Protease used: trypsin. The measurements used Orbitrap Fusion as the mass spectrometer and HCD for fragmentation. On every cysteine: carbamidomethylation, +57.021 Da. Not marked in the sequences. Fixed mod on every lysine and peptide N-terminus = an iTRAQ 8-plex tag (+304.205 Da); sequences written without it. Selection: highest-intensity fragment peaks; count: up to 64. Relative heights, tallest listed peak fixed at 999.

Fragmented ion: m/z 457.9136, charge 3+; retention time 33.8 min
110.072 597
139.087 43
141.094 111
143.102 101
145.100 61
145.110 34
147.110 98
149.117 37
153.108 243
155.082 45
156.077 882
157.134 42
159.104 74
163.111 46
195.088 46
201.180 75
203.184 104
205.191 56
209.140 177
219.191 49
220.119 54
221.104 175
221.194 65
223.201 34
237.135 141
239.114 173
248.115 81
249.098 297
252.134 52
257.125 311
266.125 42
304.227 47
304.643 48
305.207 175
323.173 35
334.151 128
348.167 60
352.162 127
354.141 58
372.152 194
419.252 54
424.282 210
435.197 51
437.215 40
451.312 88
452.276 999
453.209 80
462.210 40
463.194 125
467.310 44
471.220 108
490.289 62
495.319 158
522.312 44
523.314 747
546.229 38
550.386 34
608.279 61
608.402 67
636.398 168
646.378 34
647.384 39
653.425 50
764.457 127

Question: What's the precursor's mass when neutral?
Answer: Subtract 1.00728 from the m/z and multiply the result by 3: 1370.719 Da.

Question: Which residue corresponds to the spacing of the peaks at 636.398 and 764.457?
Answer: The gap is 128.059, which matches glutamine (Q), residue mass 128.059.

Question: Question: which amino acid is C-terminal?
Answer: Histidine, symbol H.

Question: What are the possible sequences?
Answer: FALQHVDTH - 99%

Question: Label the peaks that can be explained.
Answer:
| m/z | ion |
|---|---|
| 156.077 | y_1 |
| 257.125 | y_2 |
| 372.152 | y_3 |
| 471.220 | y_4 |
| 608.279 | y_5 |
| 304.643 | y_5²⁺ |
| 452.276 | b_1 |
| 523.314 | b_2 |
| 636.398 | b_3 |
| 764.457 | b_4 |
| 239.114 | y_2-H2O |
| 354.141 | y_3-H2O |
| 453.209 | y_4-H2O |
| 424.282 | a_1 |
| 495.319 | a_2 |
| 608.402 | a_3 |
| 209.140 | int(HV-CO) |
| 237.135 | int(HV) |
| 266.125 | int(QH) |
| 352.162 | int(HVD) |
| 110.072 | imm. H |

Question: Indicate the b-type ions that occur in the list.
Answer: b1, b2, b3 and b4.